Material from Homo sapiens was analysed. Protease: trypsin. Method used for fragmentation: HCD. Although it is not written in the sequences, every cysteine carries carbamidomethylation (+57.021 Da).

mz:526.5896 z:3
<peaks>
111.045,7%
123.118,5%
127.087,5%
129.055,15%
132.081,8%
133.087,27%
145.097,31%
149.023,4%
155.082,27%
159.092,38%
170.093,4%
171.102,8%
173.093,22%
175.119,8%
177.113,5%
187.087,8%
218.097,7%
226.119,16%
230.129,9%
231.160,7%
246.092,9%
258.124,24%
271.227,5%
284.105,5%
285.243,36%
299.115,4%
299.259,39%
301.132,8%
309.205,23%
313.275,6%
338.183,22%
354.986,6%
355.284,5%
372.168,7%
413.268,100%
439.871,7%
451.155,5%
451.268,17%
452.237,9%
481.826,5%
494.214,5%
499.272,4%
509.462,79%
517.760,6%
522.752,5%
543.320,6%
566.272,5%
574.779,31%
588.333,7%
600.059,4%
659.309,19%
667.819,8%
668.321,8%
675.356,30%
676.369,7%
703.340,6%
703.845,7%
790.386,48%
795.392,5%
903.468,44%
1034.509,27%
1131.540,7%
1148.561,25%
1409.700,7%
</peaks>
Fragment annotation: 175.12: y1 +R | 338.18: y2 +Y | 451.27: y3 +L | 588.33: y4 +H | 675.36: y5 +S | 790.39: y6 +D | 903.47: y7 +L | 452.24: y7++ | 1034.51: y8 +M | 517.76: y8++ | 1148.56: y9 +N | 574.78: y9++ | 667.82: y10++ +W | 703.34: y11++ +A | 173.09: b2 +AT | 1131.54: y9-NH3 | 566.27: y9-NH3++ | 659.31: y10-NH3++ | 155.08: b2-H2O | 226.12: b3-H2O | 145.10: a2 | 218.10: int. NM-CO | 230.13: int. AW-CO | 246.09: int. NM | 258.12: int. AW | 301.13: int. WN | 372.17: int. AWN | 159.09: immonium W | 668.32: y10++ isotope | 703.85: y11++ isotope
Sequences that fit:
* ATAWNMLDSHLYR (confidence 99%)
Modifications: none | Precursor error: +0.8 ppm | Cleavages seen: 11 of 12 | Protein match: Galactosylceramide sulfotransferase (GAL3ST1, Q99999) | Location: 297-309 | Observed mass: 1576.747 Da | Order taken from the database: A1-T2